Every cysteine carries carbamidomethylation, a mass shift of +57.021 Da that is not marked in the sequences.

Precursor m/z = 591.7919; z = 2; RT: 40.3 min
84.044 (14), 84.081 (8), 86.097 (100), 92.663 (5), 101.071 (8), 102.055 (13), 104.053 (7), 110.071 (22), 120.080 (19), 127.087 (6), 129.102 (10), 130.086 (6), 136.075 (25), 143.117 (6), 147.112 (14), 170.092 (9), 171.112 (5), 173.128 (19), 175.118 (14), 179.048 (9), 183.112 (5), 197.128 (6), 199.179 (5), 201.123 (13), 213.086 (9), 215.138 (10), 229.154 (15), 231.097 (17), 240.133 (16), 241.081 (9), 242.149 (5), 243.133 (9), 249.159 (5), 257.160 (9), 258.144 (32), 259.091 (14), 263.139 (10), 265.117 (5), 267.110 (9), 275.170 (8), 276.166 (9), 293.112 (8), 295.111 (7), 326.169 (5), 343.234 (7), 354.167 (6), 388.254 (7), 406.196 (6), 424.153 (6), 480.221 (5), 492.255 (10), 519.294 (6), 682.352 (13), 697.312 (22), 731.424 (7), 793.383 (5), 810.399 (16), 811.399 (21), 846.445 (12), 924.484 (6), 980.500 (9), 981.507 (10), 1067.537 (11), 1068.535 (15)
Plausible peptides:
#1 EEIEYMIQK [99%]
Modified residues: none
Theoretical neutral mass: 1181.5638 Da
Precursor error: +4.6 ppm
Matched intensity: 55%
Bonds covered: 7 of 8
Specificity: one end was not made by the enzyme
Peak labels:
  84.044 immonium E-H2O
  84.081 immonium K-NH3
  86.097 immonium L/I
  101.071 immonium Q
  102.055 a1
  104.053 immonium M
  129.102 y1-H2O
  130.086 y1-NH3
  136.075 immonium Y
  147.112 y1
  215.138 internal EI-CO
  231.097 a2
  241.081 b2-H2O
  242.149 internal IQ
  243.133 internal EI
  257.160 y2-H2O
  258.144 y2-NH3
  259.091 b2
  265.117 internal EY-CO
  275.170 y2
  293.112 internal EY
  295.111 internal YM
  354.167 b3-H2O
  388.254 y3
  406.196 internal IEY
  424.153 internal EYM
  519.294 y4
  682.352 y5
  793.383 y6-H2O
  811.399 y6
  924.484 y7

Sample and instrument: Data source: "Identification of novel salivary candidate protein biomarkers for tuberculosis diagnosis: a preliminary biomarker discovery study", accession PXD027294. The specimen is from Homo sapiens. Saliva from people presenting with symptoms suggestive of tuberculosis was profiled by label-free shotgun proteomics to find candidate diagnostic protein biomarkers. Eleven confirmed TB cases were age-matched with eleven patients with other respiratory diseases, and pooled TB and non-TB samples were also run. Sample details: material: saliva. The digesting enzyme was trypsin. How were the spectra acquired? On Q Exactive, using HCD.